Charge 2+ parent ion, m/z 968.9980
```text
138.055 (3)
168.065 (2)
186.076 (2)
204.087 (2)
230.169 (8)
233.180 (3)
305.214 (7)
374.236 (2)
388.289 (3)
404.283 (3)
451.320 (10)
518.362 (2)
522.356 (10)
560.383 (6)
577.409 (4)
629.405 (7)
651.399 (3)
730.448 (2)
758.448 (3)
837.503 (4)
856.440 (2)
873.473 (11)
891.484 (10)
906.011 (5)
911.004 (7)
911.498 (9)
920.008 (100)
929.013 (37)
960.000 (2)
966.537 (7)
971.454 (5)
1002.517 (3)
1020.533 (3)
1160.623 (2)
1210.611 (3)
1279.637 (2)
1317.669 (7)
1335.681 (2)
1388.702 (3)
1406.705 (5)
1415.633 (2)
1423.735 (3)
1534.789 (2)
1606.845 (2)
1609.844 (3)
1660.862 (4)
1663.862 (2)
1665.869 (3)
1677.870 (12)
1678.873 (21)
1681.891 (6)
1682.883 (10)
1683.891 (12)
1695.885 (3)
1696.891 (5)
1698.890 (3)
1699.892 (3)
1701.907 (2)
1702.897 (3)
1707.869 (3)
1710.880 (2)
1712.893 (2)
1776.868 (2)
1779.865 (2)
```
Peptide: [TMTpro]-VRS[Phospho]EDESVEAK[TMTpro] (prob. 0.99)
Chemical formula: C66[13C]14H136N17[15N]4O31P | Calculated monoisotopic mass: 1935.9800 Da | Precursor error: +0.8 ppm | Share of listed intensity explained: 47% | Bonds covered: 8 of 10 | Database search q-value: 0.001 | Source protein: Histone-lysine N-methyltransferase 2B (KMT2B, Q9UMN6) | Residues: 842-852 | Organism: Homo sapiens | Measured neutral mass: 1935.981 Da
Matched peaks: 451.32 -> y1+ +K[TMTpro] | 522.36 -> y2+ +A | 651.40 -> y3+ +E | 837.50 -> y5+ +SV | 966.54 -> y6+ +E | 1210.61 -> y8+ +ED | 404.28 -> b1+ +[TMTpro]-V | 560.38 -> b2+ +R | 971.45 -> b5+ +S[Phospho]ED | 1415.63 -> b9+ | 1279.64 -> y9-H3PO4+ | 629.41 -> b3-H3PO4+ | 758.45 -> b4-H3PO4+ | 873.47 -> b5-H3PO4+ | 1002.52 -> b6-H3PO4+ | 1317.67 -> b9-H3PO4+ | 1388.70 -> b10-H3PO4+ | 920.01 -> prec-H3PO4++ | 960.00 -> prec-H2O++ | 305.21 -> cleaved tag

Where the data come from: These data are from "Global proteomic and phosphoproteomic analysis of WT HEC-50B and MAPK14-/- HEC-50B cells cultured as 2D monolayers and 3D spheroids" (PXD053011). The sample analysed here came from Homo sapiens. Experimental condition: strain: HEC-50B; material: cells; time: 12 days culture; extract: phosphopeptides (Fe-NTA enrichment); mixed conditions: wild type and MAPK14 knockout, 2D monolayer and 3D spheroid; fraction: 1. The proteins were cleaved with trypsin. Fragment spectra were generated by HCD and measured on Orbitrap Exploris 480.